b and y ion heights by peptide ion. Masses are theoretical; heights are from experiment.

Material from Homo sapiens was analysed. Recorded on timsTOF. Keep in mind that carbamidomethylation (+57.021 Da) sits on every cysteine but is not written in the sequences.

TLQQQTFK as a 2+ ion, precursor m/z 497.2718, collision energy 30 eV
294.181 9 y2
343.198 13 b3
395.229 23 y3
471.256 7 b4
523.287 8 y4
599.315 3 b5
651.346 36 y5
700.362 3 b6
779.405 100 y6
892.489 5 y7

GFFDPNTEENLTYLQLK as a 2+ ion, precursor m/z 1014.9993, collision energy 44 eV
388.255 84 y3
467.193 43 b4
501.340 58 y4
564.245 89 b5
664.403 84 y5
678.288 59 b6
765.451 65 y6
779.336 46 b7
878.535 100 y7
908.378 90 b8
1121.620 38 y9
1151.464 44 b10
1351.710 84 y11
1562.806 60 y13

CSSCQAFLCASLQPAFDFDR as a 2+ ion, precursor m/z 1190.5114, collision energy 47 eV
437.214 32 y3
552.241 100 y4
623.191 61 b5
694.228 36 b6
699.310 48 y5
841.297 52 b7
867.400 62 y7
954.381 47 b8
995.458 90 y8
1108.542 44 y9
1114.411 32 b9
1185.449 47 b10
1266.611 27 y11
1272.481 36 b11
1385.565 41 b12
1426.642 51 y12
1513.623 37 b13

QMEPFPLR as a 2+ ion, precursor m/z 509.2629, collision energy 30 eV
288.203 32 y2
385.256 76 y3
389.149 44 b3
532.324 31 y4
629.377 100 y5
758.420 80 y6
889.460 29 y7

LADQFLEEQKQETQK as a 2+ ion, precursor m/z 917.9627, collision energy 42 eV
376.219 34 y3
428.214 100 b4
505.262 66 y4
575.282 67 b5
633.320 29 y5
688.366 41 b6
761.415 59 y6
889.474 29 y7
946.452 40 b8
1018.516 53 y8
1074.510 34 b9
1260.643 68 y10
1459.706 46 b12

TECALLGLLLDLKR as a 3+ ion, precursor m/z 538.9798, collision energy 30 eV
391.128 100 b3
416.298 32 y3
462.165 43 b4
464.303 37 y8(2+)
531.325 53 y4
577.387 25 y10(2+)
612.906 49 y11(2+)
644.409 69 y5
692.921 57 y12(2+)
745.355 28 b7
757.442 49 y13(2+)
757.493 15 y6
858.439 21 b8
870.577 37 y7
927.599 53 y8
971.523 34 b9
1040.683 26 y9
1153.767 26 y10

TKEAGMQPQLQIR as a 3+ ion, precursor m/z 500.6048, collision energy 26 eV
288.203 92 y2
359.193 71 b3
373.679 86 b7(2+)
377.732 100 y6(2+)
416.262 79 y3
422.205 18 b8(2+)
430.230 66 b4
487.251 42 b5
529.346 36 y4
618.292 60 b6
657.404 40 y5
746.350 21 b7
754.457 40 y6

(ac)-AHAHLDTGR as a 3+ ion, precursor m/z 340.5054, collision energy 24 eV
281.153 72 y5(2+)
333.188 40 y3
349.683 69 y6(2+)
448.215 53 y4
561.299 100 y5
572.294 79 b5
698.358 58 y6

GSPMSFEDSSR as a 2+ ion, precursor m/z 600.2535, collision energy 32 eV
464.210 25 y4
593.253 52 y5
607.254 20 b6
740.321 43 y6
827.353 100 y7
958.393 45 y8
1055.446 49 y9